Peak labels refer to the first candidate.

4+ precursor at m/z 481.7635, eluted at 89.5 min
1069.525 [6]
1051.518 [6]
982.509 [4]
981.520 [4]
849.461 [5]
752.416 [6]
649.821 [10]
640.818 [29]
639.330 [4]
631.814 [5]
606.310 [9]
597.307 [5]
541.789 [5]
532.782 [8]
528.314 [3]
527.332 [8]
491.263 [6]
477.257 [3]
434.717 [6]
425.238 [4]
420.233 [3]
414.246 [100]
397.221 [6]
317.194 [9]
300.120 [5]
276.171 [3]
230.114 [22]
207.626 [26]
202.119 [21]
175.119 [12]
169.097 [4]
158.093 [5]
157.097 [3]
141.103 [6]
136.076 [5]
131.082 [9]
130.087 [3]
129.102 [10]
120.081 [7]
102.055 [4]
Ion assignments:
mz,ion
175.12,y1
317.19,y3
414.25,y4
207.63,y4 2+
527.33,y5
230.11,b2
434.72,b7 2+
981.52,b8
491.26,b8 2+
541.79,b9 2+
606.31,b10 2+
649.82,b11 2+
158.09,y1-NH3
397.22,y4-NH3
532.78,b9-H2O 2+
597.31,b10-H2O 2+
640.82,b11-H2O 2+
131.08,a1
202.12,a2
477.26,precursor-H2O 4+
141.10,int. PA-CO
169.10,int. PA
276.17,int. FK
102.06,imm E
120.08,imm F
Suggested sequence: [Carbamidomethyl]-TAFKPHELTESVLPAAR
Posterior probability: 50%
Not ruled out: TAFK[Carbamidomethyl]PHELTESVLPAAR 10%; TAFKPH[Carbamidomethyl]ELTESVLPAAR 5%
Same sequence; the site is what is uncertain.

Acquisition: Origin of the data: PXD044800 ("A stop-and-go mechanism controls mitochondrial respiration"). Taxon: Saccharomyces cerevisiae. Sample conditions: material: mitochondria. The proteins had been digested by trypsin. The instrument was Orbitrap Exploris 480.